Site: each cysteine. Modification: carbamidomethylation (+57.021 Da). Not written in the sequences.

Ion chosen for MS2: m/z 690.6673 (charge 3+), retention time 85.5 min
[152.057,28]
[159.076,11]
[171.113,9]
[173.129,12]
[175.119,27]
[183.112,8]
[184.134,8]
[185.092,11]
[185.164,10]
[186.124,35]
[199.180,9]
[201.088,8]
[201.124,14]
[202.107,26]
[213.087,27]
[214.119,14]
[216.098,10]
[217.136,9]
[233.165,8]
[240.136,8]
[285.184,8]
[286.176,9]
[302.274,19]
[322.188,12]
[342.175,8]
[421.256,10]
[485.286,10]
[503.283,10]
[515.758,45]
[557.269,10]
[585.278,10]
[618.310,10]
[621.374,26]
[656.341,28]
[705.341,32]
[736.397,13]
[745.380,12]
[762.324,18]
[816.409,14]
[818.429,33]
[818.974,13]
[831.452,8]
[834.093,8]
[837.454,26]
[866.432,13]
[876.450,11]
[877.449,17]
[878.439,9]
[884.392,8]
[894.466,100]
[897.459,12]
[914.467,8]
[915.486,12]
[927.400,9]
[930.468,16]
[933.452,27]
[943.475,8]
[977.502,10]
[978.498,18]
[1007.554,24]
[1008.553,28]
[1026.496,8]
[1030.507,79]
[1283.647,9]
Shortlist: {"VTQGCFSFLPDLSDDQIK": "good"}
PTMs: only the fixed ones; Molecular formula: C91H140N22O31S; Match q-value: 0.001; Source protein: Ribulose bisphosphate carboxylase small subunit (rbcS, P24395); Location: 3-20; Observed mass: 2068.980 Da; Order taken from the database: V1-T2, Q3-F8, D15-K18
Peaks accounted for:
173.129 a2
183.112 b2-H2O
201.124 b2
503.283 y4
515.758 y9^2
618.310 y5
705.341 y6
762.324 b7-H2O
818.429 y7
927.400 b8
933.452 y8
1030.507 y9

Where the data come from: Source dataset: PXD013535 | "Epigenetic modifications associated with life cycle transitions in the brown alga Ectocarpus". The material is from Ectocarpus siliculosus. Peptides were generated by digestion with trypsin. Acquired on Q Exactive HF-X with HCD.